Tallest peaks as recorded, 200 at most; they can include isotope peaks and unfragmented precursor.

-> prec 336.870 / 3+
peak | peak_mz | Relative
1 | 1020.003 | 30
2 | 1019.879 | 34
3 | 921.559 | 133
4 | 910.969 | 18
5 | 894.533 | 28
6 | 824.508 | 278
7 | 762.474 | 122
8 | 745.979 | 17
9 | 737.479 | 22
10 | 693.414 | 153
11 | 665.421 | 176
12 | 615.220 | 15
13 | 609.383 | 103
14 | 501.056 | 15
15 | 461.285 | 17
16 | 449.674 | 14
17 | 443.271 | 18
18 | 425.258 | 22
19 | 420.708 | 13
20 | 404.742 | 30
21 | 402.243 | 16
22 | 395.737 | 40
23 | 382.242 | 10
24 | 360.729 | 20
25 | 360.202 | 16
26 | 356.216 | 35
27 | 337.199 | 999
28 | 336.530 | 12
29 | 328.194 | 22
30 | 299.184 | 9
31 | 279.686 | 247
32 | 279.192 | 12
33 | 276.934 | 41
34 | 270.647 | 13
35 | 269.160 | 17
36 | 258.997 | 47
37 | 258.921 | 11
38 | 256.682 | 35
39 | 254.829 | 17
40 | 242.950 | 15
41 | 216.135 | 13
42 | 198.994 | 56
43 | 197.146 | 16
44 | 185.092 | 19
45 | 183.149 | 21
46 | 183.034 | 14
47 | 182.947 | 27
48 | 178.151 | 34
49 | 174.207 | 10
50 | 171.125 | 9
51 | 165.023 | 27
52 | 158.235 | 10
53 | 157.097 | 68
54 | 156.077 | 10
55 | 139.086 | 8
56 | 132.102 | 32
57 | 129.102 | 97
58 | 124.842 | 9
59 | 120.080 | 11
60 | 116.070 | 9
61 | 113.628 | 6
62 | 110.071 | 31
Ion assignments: 110.07 [immonium H]; 132.10 [y1]; 157.10 [a2]; 185.09 [b2]; 269.16 [y2]; 360.73 [y6-NH3²⁺]; 382.24 [y3]; 443.27 [int(SKAR)]; 461.29 [y8²⁺]; 609.38 [y5]; 737.48 [y6]; 824.51 [y7]; 921.56 [y8]
Candidate sequences:
#1 SPSKARLHL (0.99)
Intensity explained: 22%
Cleavages seen: 7 of 8
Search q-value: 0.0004
Protein match: Coagulation factor VIII (F8, P00451)
Residues: 2223-2231
Taxon: Homo sapiens

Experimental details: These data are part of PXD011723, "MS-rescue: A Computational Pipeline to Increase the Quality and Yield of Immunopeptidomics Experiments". The specimen is from Homo sapiens. Experimental condition: strain: Jurkat; material: cells; health: T-cell acute lymphoblastic leukemia; treatment: lysis with sodium deoxycholate; dose: 0.25% (w/v); extract: HLA class I immunoprecipitation (W6/32); fraction: pooled even fractions. Peptides analyzed as is, no protease digest. Acquisition instrument: Orbitrap Fusion Lumos.